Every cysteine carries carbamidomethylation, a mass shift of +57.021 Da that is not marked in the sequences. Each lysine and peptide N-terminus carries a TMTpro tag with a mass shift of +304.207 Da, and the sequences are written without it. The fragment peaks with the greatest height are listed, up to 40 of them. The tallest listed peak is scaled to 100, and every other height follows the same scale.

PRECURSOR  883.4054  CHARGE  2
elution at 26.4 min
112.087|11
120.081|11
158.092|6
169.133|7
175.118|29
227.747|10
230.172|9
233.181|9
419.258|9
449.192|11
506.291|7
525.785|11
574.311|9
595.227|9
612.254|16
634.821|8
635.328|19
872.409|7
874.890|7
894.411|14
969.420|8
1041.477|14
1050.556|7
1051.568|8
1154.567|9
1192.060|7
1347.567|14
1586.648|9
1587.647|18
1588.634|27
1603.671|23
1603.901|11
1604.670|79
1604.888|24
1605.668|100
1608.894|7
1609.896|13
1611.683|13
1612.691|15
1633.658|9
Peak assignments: 112.09 is Imm-R-NH3, 120.08 is Imm-F, 158.09 is y1-NH3, 175.12 is y1, 419.26 is b1, 449.19 is y4, 506.29 is b2, 595.23 is y5-NH3, 612.25 is y5, 872.41 is y7, 874.89 is p-NH3++, 894.41 is b5, 969.42 is y8-NH3, 1041.48 is b6, 1154.57 is b7, 1347.57 is y11
Assignment: NSCNNFIYGGCR, probability 0.99
Molecular formula: C67[13C]7H113N21[15N]2O23S2
Theoretical neutral mass: 1764.7997 Da
Matched intensity: 29%
Backbone bonds with an ion: 7 of 11
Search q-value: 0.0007
Organism: Homo sapiens
Measured neutral mass: 1764.796 Da

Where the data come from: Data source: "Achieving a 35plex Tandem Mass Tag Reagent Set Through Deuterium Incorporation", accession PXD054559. In terms of species, the sample is from Homo sapiens. Protein digestion was performed with trypsin. Fragmentation: HCD.